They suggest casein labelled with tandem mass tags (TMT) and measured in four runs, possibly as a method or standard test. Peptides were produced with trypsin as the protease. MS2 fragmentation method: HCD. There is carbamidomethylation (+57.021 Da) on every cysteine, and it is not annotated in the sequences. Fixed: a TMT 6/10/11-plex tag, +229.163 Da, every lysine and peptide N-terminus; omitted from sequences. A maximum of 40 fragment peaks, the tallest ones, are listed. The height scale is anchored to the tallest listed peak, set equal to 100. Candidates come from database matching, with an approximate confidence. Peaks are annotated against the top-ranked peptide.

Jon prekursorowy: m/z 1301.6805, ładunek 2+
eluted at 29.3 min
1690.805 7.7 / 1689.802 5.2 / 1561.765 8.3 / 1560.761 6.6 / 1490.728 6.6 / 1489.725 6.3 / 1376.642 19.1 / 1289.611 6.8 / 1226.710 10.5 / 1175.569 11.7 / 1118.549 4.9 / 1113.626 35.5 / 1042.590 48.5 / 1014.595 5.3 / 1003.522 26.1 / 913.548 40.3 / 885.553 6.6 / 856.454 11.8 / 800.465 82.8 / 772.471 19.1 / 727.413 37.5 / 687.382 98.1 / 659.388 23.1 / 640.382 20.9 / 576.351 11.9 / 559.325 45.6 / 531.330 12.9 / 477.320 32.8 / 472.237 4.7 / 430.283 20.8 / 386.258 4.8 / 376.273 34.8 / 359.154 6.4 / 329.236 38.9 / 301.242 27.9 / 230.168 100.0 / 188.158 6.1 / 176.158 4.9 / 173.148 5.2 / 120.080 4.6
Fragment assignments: immonium F at 120.080 | intact tag at 230.168 | a1 at 301.242 | b1 at 329.236 | internal TEQ at 359.154 | y1 at 376.273 | b2 at 430.283 | internal TEQL at 472.237 | y2 at 477.320 | a3 at 531.330 | b3 at 559.325 | y3 at 640.382 | a4 at 659.388 | b4 at 687.382 | y4 at 727.413 | a5 at 772.471 | b5 at 800.465 | y5 at 856.454 | a6 at 885.553 | b6 at 913.548 | y6 at 1003.522 | a7 at 1014.595 | b7 at 1042.590 | b8 at 1113.626 | y7 at 1118.549 | y8 at 1175.569 | b9 at 1226.710 | y9 at 1289.611 | y10 at 1376.642 | y11 at 1489.725 | y11 13C at 1490.728 | y12 at 1560.761 | y12 13C at 1561.765 | y13 at 1689.802 | y13 13C at 1690.805
Best hit: VTEQLIEAISNGDFESYTK (very strong)
Modifications: only the fixed ones
Chemical formula: C110[13C]8H186N24[15N]2O39
Monoisotopic mass: 2601.3580 Da
Share of listed intensity explained: 96%
Cleavages seen: 18 of 18
Neutral mass: 2601.346 Da